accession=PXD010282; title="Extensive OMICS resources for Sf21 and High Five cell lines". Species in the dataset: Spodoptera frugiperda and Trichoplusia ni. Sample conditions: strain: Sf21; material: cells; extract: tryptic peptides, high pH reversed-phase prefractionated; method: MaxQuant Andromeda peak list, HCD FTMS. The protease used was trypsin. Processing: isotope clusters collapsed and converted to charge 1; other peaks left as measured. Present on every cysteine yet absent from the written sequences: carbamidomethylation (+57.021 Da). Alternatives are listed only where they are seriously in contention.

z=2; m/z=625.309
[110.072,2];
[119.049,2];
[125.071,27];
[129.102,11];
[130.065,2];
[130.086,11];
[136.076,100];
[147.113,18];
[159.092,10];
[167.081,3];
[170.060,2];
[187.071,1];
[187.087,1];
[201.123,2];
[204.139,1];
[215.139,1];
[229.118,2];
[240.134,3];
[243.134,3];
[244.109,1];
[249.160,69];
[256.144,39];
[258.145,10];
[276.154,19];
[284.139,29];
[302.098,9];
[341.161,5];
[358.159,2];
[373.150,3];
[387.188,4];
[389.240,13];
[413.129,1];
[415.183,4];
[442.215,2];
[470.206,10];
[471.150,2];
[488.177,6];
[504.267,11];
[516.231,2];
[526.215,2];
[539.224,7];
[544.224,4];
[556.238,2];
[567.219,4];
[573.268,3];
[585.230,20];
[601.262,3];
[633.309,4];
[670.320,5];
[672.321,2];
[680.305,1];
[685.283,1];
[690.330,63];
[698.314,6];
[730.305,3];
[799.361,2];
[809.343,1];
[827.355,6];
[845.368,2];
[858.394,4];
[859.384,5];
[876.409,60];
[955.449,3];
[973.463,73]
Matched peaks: y1+ +K at 147.113 | y2+ +E at 276.154 | y3+ +L at 389.240 | y4+ +D at 504.267 | y5+ +E at 633.309 | y6+ +G at 690.330 | y7+ +W at 876.409 | y8+ +P at 973.463 | y1-H2O+ at 129.102 | y1-NH3+ at 130.086 | y2-H2O+ at 258.145 | y6-H2O+ at 672.321 | y7-H2O+ at 858.394 | y7-NH3+ at 859.384 | y8-H2O+ at 955.449 | a2+ at 249.160 | int GE at 187.071 | int DL-CO at 201.123 | int LE-CO at 215.139 | int DL at 229.118 | int LE at 243.134 | int WG at 244.109 | int PW-CO at 256.144 | int PW at 284.139 | int GED at 302.098 | int PWG at 341.161 | int EDL at 358.159 | int WGE at 373.150 | int GEDL at 415.183 | int PWGE at 470.206 | int WGED at 488.177 | int PWGED at 585.230 | int PWGEDL at 698.314 | Imm-Y at 136.076 | Imm-W at 159.092
Best match: YLPWGEDLEK - confident, 99%
PTMs: none; Molecular formula: C59H84N12O18; Monoisotopic mass: 1248.6027 Da; Explained intensity: 86%; Bond coverage: 8 of 9; Protein match: Dipeptidyl peptidase 3 (SFRICE_014995, A0A2H1V1R4); Species: Spodoptera frugiperda; Precursor neutral mass: 1248.603 Da